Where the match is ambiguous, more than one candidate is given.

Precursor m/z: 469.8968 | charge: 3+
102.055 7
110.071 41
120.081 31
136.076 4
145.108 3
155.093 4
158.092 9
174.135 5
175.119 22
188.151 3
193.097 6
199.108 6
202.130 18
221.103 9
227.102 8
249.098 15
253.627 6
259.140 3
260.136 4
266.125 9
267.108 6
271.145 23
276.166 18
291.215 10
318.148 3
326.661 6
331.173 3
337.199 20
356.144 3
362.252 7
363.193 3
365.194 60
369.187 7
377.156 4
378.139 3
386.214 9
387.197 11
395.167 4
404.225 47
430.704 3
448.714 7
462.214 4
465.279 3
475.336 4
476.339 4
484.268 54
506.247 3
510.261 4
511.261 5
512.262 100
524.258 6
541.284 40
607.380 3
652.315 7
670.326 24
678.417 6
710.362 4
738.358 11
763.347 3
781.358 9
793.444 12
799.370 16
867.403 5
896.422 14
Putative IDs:
  [+144.1021]-GYFPEEHQTR, confident
PTMs: an iTRAQ 4-plex tag on the N-terminus; Chemical formula: C60[13C]3H90N17[15N]O19; Calculated mass: 1406.6701 Da; Intensity explained: 85%
Assigned peaks: {"102.055": "Imm-E", "110.071": "Imm-H", "120.081": "Imm-F", "136.076": "Imm-Y", "145.108": "tag ion", "158.092": "y1-NH3", "174.135": "a1", "175.119": "y1", "199.108": "int(PE-CO)", "202.130": "b1", "227.102": "int(PE)", "249.098": "int(EH-H2O)", "259.140": "y2-NH3", "266.125": "int(HQ)", "267.108": "int(EH)", "271.145": "y4++", "276.166": "y2", "326.661": "y5-H2O++", "337.199": "a2", "356.144": "int(PEE)", "365.194": "b2", "377.156": "int(EHQ-H2O)", "386.214": "y3-H2O", "387.197": "y3-NH3", "395.167": "int(EHQ)", "404.225": "y3", "448.714": "y7++", "484.268": "a3", "512.262": "b3", "524.258": "y4-NH3", "541.284": "y4", "652.315": "y5-H2O", "670.326": "y5", "710.362": "a5", "738.358": "b5", "781.358": "y6-H2O", "799.370": "y6", "867.403": "b6", "896.422": "y7"}

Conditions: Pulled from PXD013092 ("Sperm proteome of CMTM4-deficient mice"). Material from Mus musculus was analysed. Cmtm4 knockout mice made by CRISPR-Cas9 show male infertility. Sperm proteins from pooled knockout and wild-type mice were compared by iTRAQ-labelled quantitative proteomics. Protease: trypsin. Recorded on Q Exactive.